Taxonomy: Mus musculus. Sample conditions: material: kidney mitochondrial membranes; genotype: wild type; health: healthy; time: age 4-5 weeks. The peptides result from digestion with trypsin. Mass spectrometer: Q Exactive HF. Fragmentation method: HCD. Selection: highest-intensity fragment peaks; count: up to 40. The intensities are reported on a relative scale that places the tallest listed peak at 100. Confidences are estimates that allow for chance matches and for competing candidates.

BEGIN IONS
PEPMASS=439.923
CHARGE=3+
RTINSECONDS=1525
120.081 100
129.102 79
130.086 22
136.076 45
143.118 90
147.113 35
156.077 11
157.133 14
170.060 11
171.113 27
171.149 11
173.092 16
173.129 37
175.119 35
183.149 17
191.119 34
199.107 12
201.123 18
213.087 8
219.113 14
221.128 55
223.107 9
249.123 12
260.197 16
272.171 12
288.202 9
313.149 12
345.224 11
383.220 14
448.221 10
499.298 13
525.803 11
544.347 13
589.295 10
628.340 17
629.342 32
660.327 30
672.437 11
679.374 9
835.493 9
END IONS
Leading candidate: GIPTNYKGQVLK, probability 99%
Formula: C60H100N16O17; Calculated monoisotopic mass: 1316.7452 Da; Share of listed intensity explained: 40%; Bonds covered: 7 of 11; Species: Mus musculus; Observed mass: 1316.747 Da; Order taken from the database: G1-I2, T4-N5, G8-V10
What each peak is: {"147.113": "y1+", "260.197": "y2+", "544.347": "y5+", "672.437": "y6+", "835.493": "y7+", "525.803": "y9++", "383.220": "y10+++", "171.113": "b2+", "129.102": "y1-H2O+", "130.086": "y1-NH3+", "143.118": "a2+", "313.149": "int(PTN)", "136.076": "immonium Y"}